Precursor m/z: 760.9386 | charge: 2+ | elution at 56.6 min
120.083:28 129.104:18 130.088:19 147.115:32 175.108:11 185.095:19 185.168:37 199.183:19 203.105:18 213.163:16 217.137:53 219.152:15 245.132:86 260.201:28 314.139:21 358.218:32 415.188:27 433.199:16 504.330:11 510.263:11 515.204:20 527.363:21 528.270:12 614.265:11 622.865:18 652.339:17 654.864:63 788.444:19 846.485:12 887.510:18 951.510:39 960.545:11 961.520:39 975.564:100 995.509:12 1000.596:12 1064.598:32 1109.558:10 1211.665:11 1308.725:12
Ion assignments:
147.115 y1 +K
260.201 y2 +L
527.363 y5 +PAV
788.444 y7 +NM[Oxidation]
951.510 y8 +Y
1064.598 y9 +I
1211.665 y10 +F
1308.725 y11 +P
654.864 y11(2+)
213.163 b2 +IV
129.104 y1-H2O
130.088 y1-NH3
887.510 y8-CH4SO
1000.596 y9-CH4SO
622.865 y11-CH4SO(2+)
185.168 a2
358.218 int PFI
120.083 F immonium
Leading candidate: IVPFIYNM[Oxidation]PAVLK, probability 90%
Chemical formula: C74H117N15O17S
Calculated mass: 1519.8473 Da
Error: +10.1 ppm
Share of listed intensity explained: 45%
Bond coverage: 8 of 12
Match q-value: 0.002
Observed mass: 1519.863 Da
Residues whose order the peaks leave open: I1-V2, N7-M8, P9-V11

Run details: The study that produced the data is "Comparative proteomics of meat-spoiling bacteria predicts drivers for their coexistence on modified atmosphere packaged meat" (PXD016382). Sample conditions: material: bacterial cells; medium: meat simulation medium; time: exponential growth phase. Digestion of the proteins employed trypsin. MS2 spectra: HCD, acquired on Q Exactive HF-X.